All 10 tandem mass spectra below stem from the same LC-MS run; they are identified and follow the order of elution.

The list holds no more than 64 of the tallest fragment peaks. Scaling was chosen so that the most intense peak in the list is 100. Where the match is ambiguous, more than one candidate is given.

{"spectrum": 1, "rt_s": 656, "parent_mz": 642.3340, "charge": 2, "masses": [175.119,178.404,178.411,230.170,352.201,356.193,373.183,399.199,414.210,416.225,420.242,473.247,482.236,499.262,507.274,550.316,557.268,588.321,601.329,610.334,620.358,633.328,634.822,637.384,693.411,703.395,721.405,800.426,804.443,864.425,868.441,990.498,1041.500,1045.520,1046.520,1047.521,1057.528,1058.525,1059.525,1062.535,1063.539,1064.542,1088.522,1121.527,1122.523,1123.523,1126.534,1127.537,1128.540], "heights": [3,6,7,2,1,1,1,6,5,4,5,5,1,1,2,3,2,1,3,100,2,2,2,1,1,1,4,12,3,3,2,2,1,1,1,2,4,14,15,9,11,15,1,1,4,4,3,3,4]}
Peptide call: (+304.21)-DSLTM(+15.99)PGSR
Reliability: 0.90
Lower-ranked matches: none
Modifications: a TMTpro tag on the N-terminus and oxidation on M5 | Matched intensity: 53% | Taxon: Homo sapiens
Annotation: 610.334 (precursor-64(2+)); 800.426 (y8-64); 399.199 (y4-17); 420.242 (b1); 721.405 (b4); 416.225 (y4); 175.119 (y1); 804.443 (b5-64); 864.425 (y8); 620.358 (b3); 868.441 (b5); 507.274 (b2); 633.328 (precursor-18(2+)); 703.395 (b4-18); 499.262 (y5-64); 693.411 (a4)

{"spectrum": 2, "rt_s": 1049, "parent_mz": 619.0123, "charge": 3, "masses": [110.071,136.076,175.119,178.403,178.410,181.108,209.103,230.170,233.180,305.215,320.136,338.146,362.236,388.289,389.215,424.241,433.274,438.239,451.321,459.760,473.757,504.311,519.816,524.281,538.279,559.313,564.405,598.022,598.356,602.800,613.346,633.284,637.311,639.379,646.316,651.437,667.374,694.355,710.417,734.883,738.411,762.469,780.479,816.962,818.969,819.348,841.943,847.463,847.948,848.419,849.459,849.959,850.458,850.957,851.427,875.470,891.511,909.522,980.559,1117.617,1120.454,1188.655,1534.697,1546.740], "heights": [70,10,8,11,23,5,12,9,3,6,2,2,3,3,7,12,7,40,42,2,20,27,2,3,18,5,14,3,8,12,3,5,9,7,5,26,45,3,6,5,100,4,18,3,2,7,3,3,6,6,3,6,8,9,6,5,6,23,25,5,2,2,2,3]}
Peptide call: (+304.21)-GAAYAHAEESIK(+304.21)
Reliability: 0.99
Lower-ranked matches: none
Modifications: a TMTpro tag on the N-terminus and a TMTpro tag on K12 | Matched intensity: 76% | Taxon: Homo sapiens
Annotation: 738.411 (b5); 110.071 (imm(H)); 667.374 (b4); 451.321 (y1); 438.239 (b6(2+)); 504.311 (b3); 651.437 (y3); 980.559 (y6); 909.522 (y5); 473.757 (b7(2+)); 538.279 (b8(2+)); 780.479 (y4); 564.405 (y2); 602.800 (b9(2+)); 209.103 (int. AH); 136.076 (imm(Y)); 637.311 (b10-18(2+)); 433.274 (b2); 639.379 (a4); 710.417 (a5); 305.215 (whole tag); 891.511 (y5-18); 646.316 (b10(2+)); 559.313 (y7(2+)); 875.470 (b6); 1117.617 (y7); 181.108 (int. AH-28); 762.469 (y4-18); 362.236 (b1); 320.136 (int. HAE-18); 338.146 (int. HAE); 1188.655 (y8)

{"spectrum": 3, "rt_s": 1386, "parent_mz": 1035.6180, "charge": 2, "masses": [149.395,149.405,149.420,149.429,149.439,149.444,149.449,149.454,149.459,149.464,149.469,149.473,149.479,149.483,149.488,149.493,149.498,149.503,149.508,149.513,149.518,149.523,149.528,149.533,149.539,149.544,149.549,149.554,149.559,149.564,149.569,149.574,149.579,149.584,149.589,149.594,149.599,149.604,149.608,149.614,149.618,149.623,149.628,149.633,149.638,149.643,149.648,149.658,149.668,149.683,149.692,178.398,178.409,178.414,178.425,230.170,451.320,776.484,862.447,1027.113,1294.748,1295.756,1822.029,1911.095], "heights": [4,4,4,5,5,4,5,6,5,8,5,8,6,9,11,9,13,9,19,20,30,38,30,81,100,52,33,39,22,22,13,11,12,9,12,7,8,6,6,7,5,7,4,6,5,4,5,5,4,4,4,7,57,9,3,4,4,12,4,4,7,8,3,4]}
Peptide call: (+304.21)-EEAEVK(+304.21)PEVK(+304.21)
Reliability: 0.90
Lower-ranked matches: none
Modifications: a TMTpro tag on the N-terminus, a TMTpro tag on K6 and a TMTpro tag on K10 | Matched intensity: 4% | Taxon: Homo sapiens
Annotation: 776.484 (y4); 1295.756 (b6+i); 1294.748 (b6); 1027.113 (precursor-17(2+)); 451.320 (y1); 862.447 (b5)

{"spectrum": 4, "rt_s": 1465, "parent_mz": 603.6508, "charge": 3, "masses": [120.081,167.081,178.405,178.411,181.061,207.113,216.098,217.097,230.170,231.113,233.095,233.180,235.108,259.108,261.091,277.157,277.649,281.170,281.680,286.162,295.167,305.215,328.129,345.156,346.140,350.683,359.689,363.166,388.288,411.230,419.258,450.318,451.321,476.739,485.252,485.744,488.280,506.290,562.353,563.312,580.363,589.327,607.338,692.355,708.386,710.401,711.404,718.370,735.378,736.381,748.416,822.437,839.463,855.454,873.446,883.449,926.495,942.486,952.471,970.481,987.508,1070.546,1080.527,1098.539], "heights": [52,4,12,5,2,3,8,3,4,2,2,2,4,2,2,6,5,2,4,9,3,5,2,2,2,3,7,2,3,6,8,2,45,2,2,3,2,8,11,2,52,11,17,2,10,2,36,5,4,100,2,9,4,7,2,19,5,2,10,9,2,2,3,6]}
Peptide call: (+304.21)-NSTEFSQMEK(+304.21)
Reliability: 0.99
Lower-ranked matches: none
Modifications: a TMTpro tag on the N-terminus and a TMTpro tag on K10 | Matched intensity: 83% | Taxon: Homo sapiens
Annotation: 736.381 (b4); 120.081 (imm(F)); 580.363 (y2); 451.321 (y1); 711.404 (y3); 883.449 (b5); 607.338 (b3); 589.327 (b3-18); 562.353 (y2-18); 708.386 (a4); 952.471 (b6-18); 970.481 (b6); 822.437 (y4-17); 419.258 (b1); 506.290 (b2); 216.098 (int. SQ); 855.454 (a5); 1098.539 (b7); 411.230 (y4-18(2+)); 718.370 (b4-18); 926.495 (y5); 305.215 (whole tag); 235.108 (int. FS); 839.463 (y4); 281.680 (y2-18(2+)); 207.113 (int. FS-28); 217.097 (int. FS-18); 1080.527 (b7-18); 345.156 (int. FSQ-18); 488.280 (b2-18); 233.095 (int. ME-28); 363.166 (int. FSQ); 261.091 (int. ME); 1070.546 (a7); 942.486 (a6)

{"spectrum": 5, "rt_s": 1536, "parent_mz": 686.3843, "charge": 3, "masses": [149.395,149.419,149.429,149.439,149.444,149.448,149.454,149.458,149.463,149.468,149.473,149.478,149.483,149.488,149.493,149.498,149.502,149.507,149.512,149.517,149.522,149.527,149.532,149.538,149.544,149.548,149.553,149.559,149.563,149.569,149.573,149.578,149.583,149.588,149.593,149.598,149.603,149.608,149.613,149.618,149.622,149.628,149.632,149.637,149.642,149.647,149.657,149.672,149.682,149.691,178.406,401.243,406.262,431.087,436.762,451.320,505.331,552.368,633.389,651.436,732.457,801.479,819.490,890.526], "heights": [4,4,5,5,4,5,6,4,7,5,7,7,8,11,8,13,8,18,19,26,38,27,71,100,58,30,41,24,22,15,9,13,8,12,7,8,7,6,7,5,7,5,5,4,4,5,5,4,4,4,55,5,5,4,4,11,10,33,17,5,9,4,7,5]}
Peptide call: (+304.21)-TVQVSATEDGNVTK(+304.21)
Reliability: 0.90
Lower-ranked matches: none
Modifications: a TMTpro tag on the N-terminus and a TMTpro tag on K14 | Matched intensity: 12% | Taxon: Homo sapiens
Annotation: 552.368 (y2); 633.389 (b3); 451.320 (y1); 505.331 (b2); 732.457 (b4); 819.490 (b5); 406.262 (b1); 890.526 (b6); 651.436 (y3); 801.479 (b5-18)

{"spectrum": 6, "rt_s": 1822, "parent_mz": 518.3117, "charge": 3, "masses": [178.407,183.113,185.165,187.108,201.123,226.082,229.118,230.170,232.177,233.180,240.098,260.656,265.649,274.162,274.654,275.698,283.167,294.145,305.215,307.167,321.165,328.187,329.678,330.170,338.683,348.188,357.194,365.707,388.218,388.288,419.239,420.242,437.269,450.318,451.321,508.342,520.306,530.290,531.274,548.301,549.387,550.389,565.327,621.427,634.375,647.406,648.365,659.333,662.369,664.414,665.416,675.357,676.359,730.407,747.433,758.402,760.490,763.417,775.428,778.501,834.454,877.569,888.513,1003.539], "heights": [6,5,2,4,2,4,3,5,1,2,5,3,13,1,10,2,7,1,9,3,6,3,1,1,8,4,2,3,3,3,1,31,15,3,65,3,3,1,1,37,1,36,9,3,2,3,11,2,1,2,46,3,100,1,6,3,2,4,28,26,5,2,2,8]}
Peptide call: (+304.21)-DQQVLDVK(+304.21)
Reliability: 0.99
Lower-ranked matches: none
Modifications: a TMTpro tag on the N-terminus and a TMTpro tag on K8 | Matched intensity: 73% | Taxon: Homo sapiens
Annotation: 676.359 (b3); 451.321 (y1); 665.416 (y3); 548.301 (b2); 550.389 (y2); 420.242 (b1); 775.428 (b4); 778.501 (y4); 648.365 (a3); 305.215 (whole tag); 1003.539 (b6); 747.433 (a4); 229.118 (int. LD); 758.402 (b4-17); 520.306 (a2); 328.187 (int. VLD); 647.406 (y3-18); 659.333 (b3-17); 877.569 (y5); 760.490 (y4-18); 201.123 (int. LD-28); 275.698 (y2(2+)); 888.513 (b5); 530.290 (b2-18); 531.274 (b2-17)

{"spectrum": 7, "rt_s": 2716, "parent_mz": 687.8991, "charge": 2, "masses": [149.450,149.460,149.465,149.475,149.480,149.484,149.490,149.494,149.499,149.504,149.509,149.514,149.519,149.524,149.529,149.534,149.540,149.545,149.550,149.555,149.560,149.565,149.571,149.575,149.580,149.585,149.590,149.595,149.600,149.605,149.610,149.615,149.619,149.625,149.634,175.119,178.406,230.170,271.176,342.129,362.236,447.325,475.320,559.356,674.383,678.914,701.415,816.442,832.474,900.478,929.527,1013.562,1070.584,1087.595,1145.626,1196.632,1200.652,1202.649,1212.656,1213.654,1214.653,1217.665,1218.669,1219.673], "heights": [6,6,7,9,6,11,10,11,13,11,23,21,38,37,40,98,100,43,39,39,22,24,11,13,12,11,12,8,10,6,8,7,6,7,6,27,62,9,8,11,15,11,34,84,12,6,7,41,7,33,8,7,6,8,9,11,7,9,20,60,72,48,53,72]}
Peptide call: (+304.21)-GLPEDISALR
Reliability: 0.99
Lower-ranked matches: none
Modifications: a TMTpro tag on the N-terminus | Matched intensity: 20% | Taxon: Homo sapiens
Annotation: 559.356 (y5); 816.442 (b5); 475.320 (b2); 900.478 (y8); 175.119 (y1); 362.236 (b1); 674.383 (y6); 447.325 (a2); 1087.595 (b8); 929.527 (b6); 271.176 (y2-17); 1013.562 (y9); 701.415 (b4)

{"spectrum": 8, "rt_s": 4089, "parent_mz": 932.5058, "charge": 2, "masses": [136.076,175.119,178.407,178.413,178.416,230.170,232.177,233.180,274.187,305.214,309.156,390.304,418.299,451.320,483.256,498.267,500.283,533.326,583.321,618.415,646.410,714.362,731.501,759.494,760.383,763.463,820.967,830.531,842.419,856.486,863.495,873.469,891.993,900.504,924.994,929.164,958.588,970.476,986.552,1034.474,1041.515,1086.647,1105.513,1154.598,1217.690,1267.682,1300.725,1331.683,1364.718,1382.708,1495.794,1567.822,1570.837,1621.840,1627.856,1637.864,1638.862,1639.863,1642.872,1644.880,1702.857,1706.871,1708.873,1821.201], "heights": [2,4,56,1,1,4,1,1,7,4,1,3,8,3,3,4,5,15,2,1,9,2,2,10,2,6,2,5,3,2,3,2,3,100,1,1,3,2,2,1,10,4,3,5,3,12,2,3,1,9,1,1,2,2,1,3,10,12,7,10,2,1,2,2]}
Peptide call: (+304.21)-LDLIAQQMM(+15.99)PEVR
Reliability: 0.95
Lower-ranked matches: (+304.21)-LDLIAQQM(+15.99)MPEVR [0.05]
The site of the modification is ambiguous.
Modifications: a TMTpro tag on the N-terminus and oxidation on M9 | Matched intensity: 61% | Taxon: Homo sapiens
Annotation (first sequence): 900.504 (precursor-64(2+)); 533.326 (b2); 1267.682 (y11-64); 759.494 (b4); 1041.515 (y9-64); 646.410 (b3); 1382.708 (y12-64); 418.299 (b1); 274.187 (y2); 500.283 (y4); 830.531 (b5); 1154.598 (y10-64); 1086.647 (b7); 175.119 (y1); 305.214 (whole tag); 1105.513 (y9); 1331.683 (y11); 958.588 (b6); 390.304 (a1); 483.256 (y4-17); 1217.690 (b8); 842.419 (y7-64); 970.476 (y8-64); 1300.725 (b9-64); 714.362 (y6-64); 731.501 (a4); 583.321 (y5-64); 1364.718 (b9); 1034.474 (y8); 618.415 (a3)

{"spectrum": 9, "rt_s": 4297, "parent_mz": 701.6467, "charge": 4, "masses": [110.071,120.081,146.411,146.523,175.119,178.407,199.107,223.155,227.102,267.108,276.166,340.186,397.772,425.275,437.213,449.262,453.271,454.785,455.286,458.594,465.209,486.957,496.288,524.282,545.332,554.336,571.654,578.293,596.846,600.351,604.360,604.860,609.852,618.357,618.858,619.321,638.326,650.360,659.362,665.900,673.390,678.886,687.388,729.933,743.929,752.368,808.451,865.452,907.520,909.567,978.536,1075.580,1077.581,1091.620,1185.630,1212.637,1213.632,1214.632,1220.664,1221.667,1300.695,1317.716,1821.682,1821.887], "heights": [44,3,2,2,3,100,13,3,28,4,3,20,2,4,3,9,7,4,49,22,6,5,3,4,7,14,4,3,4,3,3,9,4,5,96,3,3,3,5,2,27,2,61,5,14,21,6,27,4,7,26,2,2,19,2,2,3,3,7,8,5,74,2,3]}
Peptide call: (+304.21)-GK(+304.21)DPTEHIPEIILNNFTTR
Reliability: 0.99
Lower-ranked matches: none
Modifications: a TMTpro tag on the N-terminus and a TMTpro tag on K2 | Matched intensity: 73% | Taxon: Homo sapiens
Annotation: 618.858 (b6(2+)); 1317.716 (y11); 687.388 (b7(2+)); 455.286 (b3(2+)); 110.071 (imm(H)); 227.102 (int. PE); 865.452 (y7); 978.536 (y8); 458.594 (b7(3+)); 752.368 (y6); 340.186 (int. IPE); 1091.620 (y9); 743.929 (b8(2+)); 554.336 (b5(2+)); 199.107 (int. PT); 1221.667 (y18(2+)); 1220.664 (y10); 453.271 (int. IPEI); 545.332 (b5-18(2+)); 909.567 (b3); 465.209 (int. PTEH); 1300.695 (y11-17); 659.362 (y11(2+)); 571.654 (b10(3+)); 524.282 (y4); 609.852 (b6-18(2+)); 267.108 (int. EH); 496.288 (b8(3+)); 650.360 (y11-18(2+)); 578.293 (int. PTEHI); 638.326 (y5); 175.119 (y1); 276.166 (y2); 120.081 (imm(F)); 397.772 (b2(2+))

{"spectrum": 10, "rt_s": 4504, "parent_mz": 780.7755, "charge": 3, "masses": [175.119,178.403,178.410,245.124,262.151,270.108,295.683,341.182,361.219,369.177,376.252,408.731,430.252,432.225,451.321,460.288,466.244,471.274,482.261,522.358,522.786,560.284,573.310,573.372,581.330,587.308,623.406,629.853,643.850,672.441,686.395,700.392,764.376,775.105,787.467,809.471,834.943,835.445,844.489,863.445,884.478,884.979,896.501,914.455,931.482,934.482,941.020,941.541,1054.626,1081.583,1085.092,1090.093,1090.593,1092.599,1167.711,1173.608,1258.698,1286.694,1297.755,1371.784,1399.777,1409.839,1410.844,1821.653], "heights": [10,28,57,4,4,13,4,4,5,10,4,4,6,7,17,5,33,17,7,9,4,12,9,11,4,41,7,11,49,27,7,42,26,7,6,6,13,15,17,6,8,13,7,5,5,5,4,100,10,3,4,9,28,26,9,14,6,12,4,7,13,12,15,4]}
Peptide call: (+304.21)-ERPEDLELLPGDVLVVSR
Reliability: 0.98
Lower-ranked matches: none
Modifications: a TMTpro tag on the N-terminus | Matched intensity: 66% | Taxon: Homo sapiens
Annotation: 941.541 (y9); 643.850 (b8(2+)); 700.392 (b9(2+)); 587.308 (b7(2+)); 466.244 (b5(2+)); 672.441 (y6); 844.489 (y8); 471.274 (y9(2+)); 835.445 (b12(2+)+i); 1410.844 (y13+i); 1173.608 (b7); 834.943 (b12(2+)); 884.979 (b13(2+)+i); 270.108 (int. PGD); 1399.777 (b9); 1286.694 (b8); 1409.839 (y13); 573.372 (y5); 175.119 (y1); 1054.626 (y10); 369.177 (int. PGDV); 1167.711 (y11); 884.478 (b13(2+)); 1371.784 (a9); 482.261 (int. PGDVL); 775.105 (precursor-17(3+)); 1258.698 (a8); 787.467 (y7); 460.288 (y4); 361.219 (y3); 914.455 (b5-17); 931.482 (b5); 262.151 (y2); 408.731 (b4(2+)); 245.124 (y2-17); 941.020 (b14(2+)); 581.330 (int. PGDVLV); 522.786 (b6(2+)); 295.683 (b2(2+))

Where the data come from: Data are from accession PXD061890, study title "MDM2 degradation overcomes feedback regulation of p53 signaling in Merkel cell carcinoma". organism=Homo sapiens. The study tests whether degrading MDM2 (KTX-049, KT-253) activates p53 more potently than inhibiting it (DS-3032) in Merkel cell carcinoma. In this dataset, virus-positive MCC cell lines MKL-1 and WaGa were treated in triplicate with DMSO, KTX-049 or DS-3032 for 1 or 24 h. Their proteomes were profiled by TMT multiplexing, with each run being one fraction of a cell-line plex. Protein digestion was performed with trypsin. Fragmentation by HCD; spectra measured on Orbitrap Fusion Lumos.